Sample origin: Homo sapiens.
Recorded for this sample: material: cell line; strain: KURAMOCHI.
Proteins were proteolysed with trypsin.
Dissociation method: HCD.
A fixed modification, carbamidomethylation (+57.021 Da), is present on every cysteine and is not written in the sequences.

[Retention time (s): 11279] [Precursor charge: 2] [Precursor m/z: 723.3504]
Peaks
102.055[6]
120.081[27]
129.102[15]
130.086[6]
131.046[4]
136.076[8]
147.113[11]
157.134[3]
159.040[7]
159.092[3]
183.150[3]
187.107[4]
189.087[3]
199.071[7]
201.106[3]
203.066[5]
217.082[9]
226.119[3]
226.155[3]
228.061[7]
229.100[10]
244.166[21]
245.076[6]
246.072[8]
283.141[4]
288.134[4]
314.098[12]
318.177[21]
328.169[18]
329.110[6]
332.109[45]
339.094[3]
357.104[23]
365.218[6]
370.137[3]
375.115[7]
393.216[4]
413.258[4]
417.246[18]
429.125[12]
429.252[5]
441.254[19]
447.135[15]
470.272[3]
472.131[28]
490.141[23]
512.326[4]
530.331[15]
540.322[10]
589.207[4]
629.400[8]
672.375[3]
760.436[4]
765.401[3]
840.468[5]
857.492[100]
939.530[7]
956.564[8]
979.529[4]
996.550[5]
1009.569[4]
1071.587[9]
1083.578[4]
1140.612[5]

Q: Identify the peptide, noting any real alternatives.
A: [Carbamyl]-DSEDVPMVLVGNK (0.99)

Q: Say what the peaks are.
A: y8 at 857.492; int(SED) at 332.109; b4-H2O at 472.131; b4 at 490.141; b3-H2O at 357.104; y3 at 318.177; int(PMVL) at 441.254; int(VPM) at 328.169; y4 at 417.246; y5 at 530.331; y1-H2O at 129.102; int(SED-H2O) at 314.098; y1 at 147.113; int(PMVLV) at 540.322; int(PM) at 229.100; y10 at 1071.587; int(SE) at 217.082; b2 at 246.072; y9 at 956.564; y6 at 629.400; b1 at 159.040; y9-NH3 at 939.530; b2-H2O at 228.061; b3 at 375.115; int(SE-H2O) at 199.071; imm. E at 102.055; int(ED) at 245.076; y1-NH3 at 130.086; y8++ at 429.252; y8-NH3 at 840.468; b5 at 589.207; y7 at 760.436; a1 at 131.046; int(SE-CO) at 189.087; int(PM-CO) at 201.106; y9-NH3++ at 470.272

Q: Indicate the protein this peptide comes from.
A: GTPase KRas (KRAS, P01116), residues 105 to 117.